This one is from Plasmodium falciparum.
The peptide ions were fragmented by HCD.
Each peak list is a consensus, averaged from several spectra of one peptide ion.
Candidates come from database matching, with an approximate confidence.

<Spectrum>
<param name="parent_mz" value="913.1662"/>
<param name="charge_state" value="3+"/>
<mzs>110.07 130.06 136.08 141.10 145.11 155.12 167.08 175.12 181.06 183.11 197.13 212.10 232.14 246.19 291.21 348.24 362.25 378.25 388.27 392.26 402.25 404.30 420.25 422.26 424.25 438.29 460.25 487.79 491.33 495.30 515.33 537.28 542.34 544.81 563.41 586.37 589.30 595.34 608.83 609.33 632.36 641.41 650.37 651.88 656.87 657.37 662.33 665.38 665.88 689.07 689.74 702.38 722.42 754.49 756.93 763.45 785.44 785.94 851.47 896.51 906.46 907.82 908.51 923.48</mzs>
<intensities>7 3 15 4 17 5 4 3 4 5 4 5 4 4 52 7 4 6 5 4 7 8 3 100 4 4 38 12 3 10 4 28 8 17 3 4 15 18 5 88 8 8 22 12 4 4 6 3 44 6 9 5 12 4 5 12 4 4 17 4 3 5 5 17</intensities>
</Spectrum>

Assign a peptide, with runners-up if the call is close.
[iTRAQ4plex]-SIDELK[iTRAQ4plex]NELLSGNIC[Carbamidomethyl]LLDMK[iTRAQ4plex]
Confidence in the match: high, 99%

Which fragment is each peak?
intact tag (145.11), b1 (232.14), y1 (291.21), y2 (422.26), b3 (460.25), b6²⁺ (487.79), int. ELK[iTRAQ4plex] (515.33), y3 (537.28), b7²⁺ (544.81), b4 (589.30), b8²⁺ (609.33), y4-H2O (632.36), y4 (650.37), b9-H2O²⁺ (656.87), b9-NH3²⁺ (657.37), b9²⁺ (665.88), b5 (702.38), b10²⁺ (722.42), b11-H2O²⁺ (756.93), y5 (763.45), b12-H2O²⁺ (785.44), b12-H2O²⁺ iso1 (785.94), b13²⁺ (851.47), y6-NH3 (906.46), y6 (923.48)

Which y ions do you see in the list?
y1, y2, y3, y4, y5 and y6.